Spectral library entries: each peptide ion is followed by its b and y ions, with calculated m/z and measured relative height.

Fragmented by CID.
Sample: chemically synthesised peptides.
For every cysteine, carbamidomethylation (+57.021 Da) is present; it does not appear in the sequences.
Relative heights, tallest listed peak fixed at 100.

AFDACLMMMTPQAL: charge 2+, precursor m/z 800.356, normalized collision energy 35
331.198 1 "y3"
334.140 1 "b3"
405.177 1 "b4"
428.250 12 "y4"
529.298 25 "y5"
565.208 3 "b5"
660.339 20 "y6"
678.292 13 "b6"
791.379 100 "y7"
809.332 19 "b7"
922.419 13 "y8"
940.373 17 "b8"
1035.504 4 "y9"
1071.413 30 "b9"
1172.461 15 "b10"
1195.534 2 "y10"
1266.571 1 "y11"
1269.513 1 "b11"
1381.598 1 "y12"
1397.572 2 "b12"

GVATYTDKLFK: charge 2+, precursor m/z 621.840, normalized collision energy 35
228.134 5 "b3"
294.181 8 "y2"
329.182 8 "b4"
376.221 1 "y6^2"
407.265 8 "y3"
418.711 2 "b8^2"
457.753 8 "y7^2"
475.253 3 "b9^2"
492.245 3 "b5"
508.277 39 "y8^2"
535.360 36 "y4"
543.795 100 "y9^2"
548.787 1 "b10^2"
593.293 11 "b6"
593.329 11 "y10^2"
650.387 10 "y5"
708.320 8 "b7"
751.435 39 "y6"
836.415 4 "b8"
914.498 40 "y7"
949.499 12 "b9"
1015.546 21 "y8"
1086.583 17 "y9"
1096.567 21 "b10"

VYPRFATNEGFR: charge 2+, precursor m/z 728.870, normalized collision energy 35
263.139 5 "b2"
322.187 4 "y2"
360.192 1 "b3"
362.175 6 "y6^2"
379.209 64 "y3"
418.227 1 "b7^2"
471.227 4 "y8^2"
475.248 1 "b8^2"
508.251 17 "y4"
516.293 22 "b4"
539.769 4 "b9^2"
549.278 10 "y9^2"
568.280 8 "b10^2"
597.804 94 "y10^2"
622.294 9 "y5"
641.814 3 "b11^2"
663.361 7 "b5"
679.336 19 "y11^2"
723.342 11 "y6"
734.398 7 "b6"
794.379 29 "y7"
835.446 8 "b7"
941.448 74 "y8"
949.489 14 "b8"
1078.532 100 "b9"
1097.549 1 "y9"
1135.553 23 "b10"
1194.601 5 "y10"
1282.621 41 "b11"
1357.665 1 "y11"

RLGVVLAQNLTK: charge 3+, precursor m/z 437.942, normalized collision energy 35
147.113 9 "y1"
164.111 1 "b3^2"
181.126 1 "y3^2"
238.147 1 "y4^2"
248.160 19 "y2"
263.179 9 "b5^2"
270.192 1 "b2"
302.177 5 "y5^2"
319.721 54 "b6^2"
327.214 2 "b3"
337.695 32 "y6^2"
355.240 84 "b7^2"
361.245 3 "y3"
394.237 76 "y7^2"
419.269 78 "b8^2"
426.282 47 "b4"
443.771 1 "y8^2"
475.287 20 "y4"
476.290 13 "b9^2"
493.306 1 "y9^2"
521.816 2 "y10^2"
525.351 100 "b5"
532.832 54 "b10^2"
578.358 2 "y11^2"
583.356 76 "b11^2"
603.346 61 "y5"
638.435 30 "b6"
674.383 74 "y6"
709.472 3 "b7"
787.467 20 "y7"
837.531 1 "b8"
951.573 1 "b9"
1064.657 1 "b10"

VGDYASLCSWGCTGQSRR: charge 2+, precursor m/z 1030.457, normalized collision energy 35
331.220 1 "y2"
418.252 1 "y3"
435.187 1 "b4"
506.225 1 "b5"
546.311 1 "y4"
554.259 1 "y9^2"
597.775 1 "y10^2"
603.332 1 "y5"
677.791 2 "y11^2"
704.380 1 "y6"
706.341 1 "b7"
734.333 3 "y12^2"
777.849 2 "y13^2"
813.367 3 "y14^2"
864.410 1 "y7"
866.371 1 "b8"
894.899 100 "y15^2"
921.432 1 "y8"
952.412 5 "y16^2"
953.403 3 "b9"
980.923 1 "y17^2"
1107.511 2 "y9"
1139.483 1 "b10"
1194.543 1 "y10"
1354.574 1 "y11"
1467.658 1 "y12"
1642.662 1 "b15"
1788.790 1 "y15"
1885.796 4 "b17"
1903.817 3 "y16"

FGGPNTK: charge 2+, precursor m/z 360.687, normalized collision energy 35
147.113 6 "y1"
205.097 46 "b2"
230.132 2 "y4^2"
248.160 4 "y2"
258.642 5 "y5^2"
262.119 13 "b3"
287.153 1 "y6^2"
362.203 1 "y3"
459.256 20 "y4"
473.214 3 "b5"
516.278 95 "y5"
573.299 100 "y6"
574.262 24 "b6"

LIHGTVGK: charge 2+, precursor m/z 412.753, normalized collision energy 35
147.113 8 "y1"
204.134 1 "y2"
211.132 1 "b4^2"
227.175 8 "b2"
231.140 1 "y5^2"
299.669 100 "y6^2"
303.203 1 "y3"
311.190 1 "b6^2"
356.211 18 "y7^2"
364.234 18 "b3"
404.250 60 "y4"
421.256 1 "b4"
461.272 19 "y5"
522.303 3 "b5"
598.331 46 "y6"
621.372 3 "b6"
678.393 8 "b7"
711.415 2 "y7"

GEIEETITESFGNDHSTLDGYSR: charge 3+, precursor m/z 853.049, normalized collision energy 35
262.151 3 "y2"
300.155 5 "b3"
406.201 1 "y7^2"
425.214 1 "y3"
429.198 10 "b4"
482.236 4 "y4"
518.246 6 "y9^2"
558.241 9 "b5"
575.760 9 "y10^2"
597.263 4 "y5"
632.781 14 "y11^2"
659.288 11 "b6"
661.292 20 "y12^2"
710.347 6 "y6"
734.826 24 "y13^2"
772.372 25 "b7"
778.342 65 "y14^2"
811.394 12 "y7"
830.360 26 "b15^2"
842.864 14 "y15^2"
873.420 6 "b8"
893.387 100 "y16^2"
898.427 5 "y8"
924.400 2 "b17^2"
949.929 49 "y17^2"
1000.453 80 "y18^2"
1002.463 15 "b9"
1035.485 8 "y9"
1038.456 5 "b19^2"
1064.974 61 "y19^2"
1066.966 8 "b20^2"
1089.495 18 "b10"
1129.496 69 "y20^2"
1148.498 11 "b21^2"
1150.512 1 "y10"
1186.038 28 "y21^2"
1236.563 5 "b11"
1250.559 1 "y22^2"
1264.555 1 "y11"
1293.584 6 "b12"
1407.627 2 "b13"
1468.645 1 "y13"

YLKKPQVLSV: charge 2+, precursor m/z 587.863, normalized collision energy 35
205.118 18 "y2"
277.155 46 "b2"
318.202 8 "y3"
379.732 1 "b6^2"
405.250 8 "b3"
417.271 4 "y4"
429.266 11 "b7^2"
449.790 67 "y8^2"
485.808 100 "b8^2"
506.332 40 "y9^2"
529.324 77 "b9^2"
533.345 23 "b4"
545.329 3 "y5"
630.397 2 "b5"
642.382 49 "y6"
758.456 19 "b6"
770.477 73 "y7"
857.524 44 "b7"
898.572 94 "y8"
970.608 48 "b8"
1011.656 4 "y9"
1057.641 2 "b9"

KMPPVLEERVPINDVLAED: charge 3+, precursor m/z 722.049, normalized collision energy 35
260.143 1 "b2"
263.087 5 "y2"
277.162 1 "b5^2"
334.124 7 "y3"
357.195 1 "b3"
398.225 1 "b7^2"
447.209 5 "y4"
454.248 1 "b4"
540.797 4 "b9^2"
546.277 1 "y5"
553.317 1 "b5"
590.331 29 "b10^2"
620.830 1 "y11^2"
661.304 1 "y6"
666.401 2 "b6"
685.352 2 "y12^2"
695.400 6 "b12^2"
749.873 1 "y13^2"
752.421 5 "b13^2"
775.347 2 "y7"
795.443 1 "b7"
806.415 1 "y14^2"
809.935 7 "b14^2"
855.949 1 "y15^2"
859.469 56 "b15^2"
888.431 1 "y8"
904.475 1 "y16^2"
916.011 95 "b16^2"
924.486 1 "b8"
951.529 100 "b17^2"
985.484 7 "y9"
1016.051 22 "b18^2"
1018.522 3 "y18^2"
1080.587 1 "b9"
1084.552 1 "y10"
1179.655 1 "b10"
1240.653 1 "y11"